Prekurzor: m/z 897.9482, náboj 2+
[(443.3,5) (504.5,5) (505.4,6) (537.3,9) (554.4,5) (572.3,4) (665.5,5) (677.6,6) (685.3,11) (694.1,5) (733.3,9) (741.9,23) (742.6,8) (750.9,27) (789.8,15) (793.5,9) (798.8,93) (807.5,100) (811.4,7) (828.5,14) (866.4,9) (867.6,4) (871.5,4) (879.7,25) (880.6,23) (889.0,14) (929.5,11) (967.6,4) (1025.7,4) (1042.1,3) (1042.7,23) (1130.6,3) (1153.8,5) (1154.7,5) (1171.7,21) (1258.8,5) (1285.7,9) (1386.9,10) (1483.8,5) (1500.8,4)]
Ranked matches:
#1 QR(+10)IEQYTLENTNIY | very high, 98%
PTMs: a heavy SILAC label on R2; Mass error: -0.3 ppm; Bond coverage: 10 of 13; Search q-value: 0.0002; From protein: Dihydrolipoamide acetyltransferase component of pyruvate dehydrogenase complex (NWMN_1421, A0A0H3K8P0); Position in protein: 411-424; Observed mass: 1793.882 Da; Residues the ladder does not order: Q1-E4
Ions assigned: 537.3 is b4, 665.5 is b5, 694.1 is b11^2, 750.9 is b12^2, 807.5 is b13^2, 811.4 is b6-NH3, 828.5 is b6, 866.4 is y7, 867.6 is y7 M+1, 889.0 is prec-H2O^2, 929.5 is b7, 967.6 is y8, 1025.7 is b8-NH3, 1042.7 is b8, 1130.6 is y9, 1153.8 is b9-H2O, 1154.7 is b9-NH3, 1171.7 is b9, 1258.8 is y10, 1285.7 is b10, 1386.9 is b11

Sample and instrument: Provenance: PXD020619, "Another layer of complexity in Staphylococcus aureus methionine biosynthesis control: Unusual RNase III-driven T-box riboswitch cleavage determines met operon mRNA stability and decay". Sample species: Staphylococcus aureus subsp. aureus str. Newman. Recorded for this sample: strain: Newman; material: cells; medium: chemically defined medium without methionine; treatment: methionine addition after methionine deprivation; dose: 10 mM methionine. Peptides were produced with trypsin as the protease. Fragments were measured at unit resolution, so match them within 0.5 m/z.